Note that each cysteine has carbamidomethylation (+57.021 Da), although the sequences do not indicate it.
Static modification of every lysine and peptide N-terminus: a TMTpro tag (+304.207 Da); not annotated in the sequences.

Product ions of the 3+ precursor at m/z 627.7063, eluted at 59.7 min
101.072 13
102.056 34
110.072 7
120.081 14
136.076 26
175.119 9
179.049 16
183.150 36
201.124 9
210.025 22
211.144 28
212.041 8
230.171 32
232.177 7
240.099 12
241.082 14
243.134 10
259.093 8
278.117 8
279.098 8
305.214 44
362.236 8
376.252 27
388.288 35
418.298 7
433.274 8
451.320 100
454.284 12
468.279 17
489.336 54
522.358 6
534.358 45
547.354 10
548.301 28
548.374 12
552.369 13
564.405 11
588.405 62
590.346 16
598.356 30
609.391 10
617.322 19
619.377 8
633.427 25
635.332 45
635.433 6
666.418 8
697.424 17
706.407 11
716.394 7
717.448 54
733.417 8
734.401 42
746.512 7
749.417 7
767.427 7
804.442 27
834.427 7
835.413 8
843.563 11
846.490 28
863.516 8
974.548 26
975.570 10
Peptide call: ALVEEQPLVM[Oxidation]K
Certainty: 0.99
Molecular formula: C72[13C]14H147N15[15N]4O24S
Calculated mass: 1880.0938 Da
Mass error: +1.7 ppm
Bonds covered: 9 of 10
Protein: Protein EXORDIUM-like 2 (EXL2, Q9FE06)
Location: 24-34
Protein's organism: Arabidopsis thaliana
Order not fixed by the main ion series: P7-L8
Matched peaks:
451.320: y1 +K
598.356: y2 +M[Oxidation]
697.424: y3 +V
454.284: y5 2+ +PL
376.252: b1 +A
489.336: b2 +L
588.405: b3 +V
717.448: b4 +E
846.490: b5 +E
974.548: b6 +Q
534.358: y2-CH4SO
633.427: y3-CH4SO
746.512: y4-CH4SO
843.563: y5-CH4SO
101.072: imm Q
102.056: imm E
305.214: tag ion

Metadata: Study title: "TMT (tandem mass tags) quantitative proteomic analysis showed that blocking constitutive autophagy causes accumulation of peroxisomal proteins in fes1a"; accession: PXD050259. The sample was obtained from Arabidopsis thaliana. Digestion: trypsin. Spectra were acquired by HCD fragmentation; the instrument was Q Exactive HF.